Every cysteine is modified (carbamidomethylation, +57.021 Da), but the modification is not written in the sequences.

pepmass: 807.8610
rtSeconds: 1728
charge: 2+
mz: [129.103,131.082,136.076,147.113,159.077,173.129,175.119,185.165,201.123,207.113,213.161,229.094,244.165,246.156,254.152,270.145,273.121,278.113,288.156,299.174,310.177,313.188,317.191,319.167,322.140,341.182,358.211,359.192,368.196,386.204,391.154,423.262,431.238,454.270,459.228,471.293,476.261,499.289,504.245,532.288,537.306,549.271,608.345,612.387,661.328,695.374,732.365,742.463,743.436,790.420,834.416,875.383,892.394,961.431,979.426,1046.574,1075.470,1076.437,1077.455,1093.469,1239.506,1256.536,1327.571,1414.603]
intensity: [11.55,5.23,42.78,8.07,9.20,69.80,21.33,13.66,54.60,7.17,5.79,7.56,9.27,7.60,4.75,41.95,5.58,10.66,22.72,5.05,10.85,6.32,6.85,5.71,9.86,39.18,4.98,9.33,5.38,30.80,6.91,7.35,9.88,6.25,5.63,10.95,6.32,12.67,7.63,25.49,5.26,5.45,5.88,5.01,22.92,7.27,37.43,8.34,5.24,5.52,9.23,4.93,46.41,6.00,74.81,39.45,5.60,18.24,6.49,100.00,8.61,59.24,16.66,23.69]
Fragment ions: {"y1+": 175.12, "y2+": 246.16, "y3+": 317.19, "y4+": 431.24, "y5+": 532.29, "y6+": 661.33, "y7+": 732.37, "y8+": 892.39, "y9+": 979.43, "y10+": 1093.47, "y11+": 1256.54, "y12+": 1327.57, "y13+": 1414.60, "b2+": 201.12, "b3+": 288.16, "b4+": 359.19, "y10-NH3+": 1076.44, "y11-NH3+": 1239.51, "b3-H2O+": 270.15, "b4-H2O+": 341.18, "b5-H2O+": 504.25, "a2+": 173.13, "internal SA-CO": 131.08, "internal SA": 159.08, "internal YN": 278.11, "internal SAY": 322.14, "Y immonium": 136.08}
Best candidate: SLSAYNSCAETNAAR
Estimated confidence: 99%
Modifications: only the fixed ones
Theoretical neutral mass: 1613.7104 Da
Cleavages seen: 13 of 14
Stretches of unproven order: S1-L2

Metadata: organism=Homo sapiens. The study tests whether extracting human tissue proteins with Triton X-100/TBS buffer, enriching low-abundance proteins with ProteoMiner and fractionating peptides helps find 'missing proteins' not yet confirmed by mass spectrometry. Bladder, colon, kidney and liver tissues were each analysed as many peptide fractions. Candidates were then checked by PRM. Fragmented by HCD.